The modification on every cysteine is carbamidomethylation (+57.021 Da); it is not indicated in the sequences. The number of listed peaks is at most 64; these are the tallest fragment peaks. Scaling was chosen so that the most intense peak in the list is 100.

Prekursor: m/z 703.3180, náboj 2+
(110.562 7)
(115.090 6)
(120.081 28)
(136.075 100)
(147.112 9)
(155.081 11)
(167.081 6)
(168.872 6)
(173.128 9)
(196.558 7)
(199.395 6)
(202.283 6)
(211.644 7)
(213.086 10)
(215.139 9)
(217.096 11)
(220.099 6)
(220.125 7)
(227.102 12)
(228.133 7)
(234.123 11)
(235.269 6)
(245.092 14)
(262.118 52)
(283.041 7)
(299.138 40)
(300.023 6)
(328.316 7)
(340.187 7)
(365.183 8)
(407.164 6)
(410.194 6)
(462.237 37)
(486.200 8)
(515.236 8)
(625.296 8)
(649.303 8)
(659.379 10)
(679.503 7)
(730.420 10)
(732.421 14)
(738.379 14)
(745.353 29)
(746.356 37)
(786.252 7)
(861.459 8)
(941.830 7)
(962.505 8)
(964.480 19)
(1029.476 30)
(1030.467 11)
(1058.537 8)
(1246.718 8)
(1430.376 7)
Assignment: YYDPELYPSMK 99%
Chemical formula: C66H92N12O20S; Bonds covered: 6 of 10; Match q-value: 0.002; Protein: Coatomer subunit zeta (COPZ2, A0A671U233); Position in protein: 30-40; Measured neutral mass: 1404.621 Da; Stretches of unproven order: Y1-D3, P4-E5, S9-M10
Peaks accounted for: 147.11 y1, 365.18 y3, 462.24 y4, 625.30 y5, 738.38 y6, 964.48 y8, 299.14 a2, 340.19 int. PEL, 136.08 Y immonium

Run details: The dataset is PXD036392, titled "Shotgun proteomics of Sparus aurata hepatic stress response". The material is from Sparus aurata. The sample: material: liver; trial: overcrowding; time: 54 days. The peptides result from digestion with trypsin. Measurements were performed with Q Exactive as the instrument.